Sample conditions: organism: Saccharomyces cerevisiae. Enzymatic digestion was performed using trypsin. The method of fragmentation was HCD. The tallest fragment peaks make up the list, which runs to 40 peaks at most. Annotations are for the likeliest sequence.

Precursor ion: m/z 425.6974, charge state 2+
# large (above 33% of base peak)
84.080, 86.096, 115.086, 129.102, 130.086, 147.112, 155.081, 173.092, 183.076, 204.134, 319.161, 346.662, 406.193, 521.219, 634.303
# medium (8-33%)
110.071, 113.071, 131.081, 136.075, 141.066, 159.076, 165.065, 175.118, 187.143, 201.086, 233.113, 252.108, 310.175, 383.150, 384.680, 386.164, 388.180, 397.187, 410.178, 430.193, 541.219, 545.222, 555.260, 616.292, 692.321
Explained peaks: 147.112 [y1 +K]; 310.175 [y2 +Y]; 555.260 [y4 +NM]; 692.321 [y5 +H]; 346.662 [y5++]; 397.187 [y6++ +T]; 159.076 [b2 +GT]; 410.178 [b4 +HN]; 541.219 [b5 +M]; 129.102 [y1-H2O]; 130.086 [y1-NH3]; 388.180 [y6-H2O++]; 141.066 [b2-H2O]; 131.081 [a2]; 383.150 [internal HNM]; 84.080 [immonium K-NH3]; 110.071 [immonium H]; 136.075 [immonium Y]
Candidate: GTHNMYK (high, 99%)
PTMs: none
Calculated monoisotopic mass: 849.3803 Da
Matched intensity: 40%
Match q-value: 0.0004
Measured neutral mass: 849.380 Da
Order not fixed by the main ion series: none